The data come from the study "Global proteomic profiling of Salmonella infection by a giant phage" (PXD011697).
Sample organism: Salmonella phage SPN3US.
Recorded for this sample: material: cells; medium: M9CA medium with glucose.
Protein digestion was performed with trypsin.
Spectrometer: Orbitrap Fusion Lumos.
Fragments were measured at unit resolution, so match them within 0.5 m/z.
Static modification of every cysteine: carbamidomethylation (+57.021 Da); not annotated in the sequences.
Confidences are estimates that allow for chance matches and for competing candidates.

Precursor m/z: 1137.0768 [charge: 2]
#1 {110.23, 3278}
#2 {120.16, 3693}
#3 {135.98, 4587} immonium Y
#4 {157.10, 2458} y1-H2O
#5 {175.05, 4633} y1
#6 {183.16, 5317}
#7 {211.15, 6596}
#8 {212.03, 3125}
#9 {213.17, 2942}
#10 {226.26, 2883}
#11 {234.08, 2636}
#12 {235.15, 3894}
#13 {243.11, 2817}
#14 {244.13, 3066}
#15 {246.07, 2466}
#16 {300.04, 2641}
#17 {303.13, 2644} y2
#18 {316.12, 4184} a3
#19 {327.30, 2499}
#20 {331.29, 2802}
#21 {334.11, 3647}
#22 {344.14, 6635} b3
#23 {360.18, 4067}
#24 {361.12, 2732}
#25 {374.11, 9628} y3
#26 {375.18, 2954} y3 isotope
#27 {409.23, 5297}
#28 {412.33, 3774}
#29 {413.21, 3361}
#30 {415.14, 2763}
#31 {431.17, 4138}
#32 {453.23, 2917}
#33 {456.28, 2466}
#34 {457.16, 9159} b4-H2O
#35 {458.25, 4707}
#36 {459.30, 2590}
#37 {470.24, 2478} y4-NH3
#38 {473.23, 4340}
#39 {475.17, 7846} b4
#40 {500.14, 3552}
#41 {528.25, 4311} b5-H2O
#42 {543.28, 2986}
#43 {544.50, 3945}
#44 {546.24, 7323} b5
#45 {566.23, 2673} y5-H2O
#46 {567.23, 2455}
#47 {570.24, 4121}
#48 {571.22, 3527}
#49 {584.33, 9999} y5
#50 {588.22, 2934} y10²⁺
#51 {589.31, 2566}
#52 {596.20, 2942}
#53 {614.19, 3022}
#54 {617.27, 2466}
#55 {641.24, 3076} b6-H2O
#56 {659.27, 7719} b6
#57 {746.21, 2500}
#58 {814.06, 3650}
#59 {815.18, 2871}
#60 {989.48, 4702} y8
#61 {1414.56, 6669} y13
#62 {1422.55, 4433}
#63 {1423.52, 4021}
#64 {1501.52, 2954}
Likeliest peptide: DDLMALLSPAAADYLEPIAQR 0.65 or DDLMALLSPAAADYLEPLAQR 0.35
Observed mass: 2272.139 Da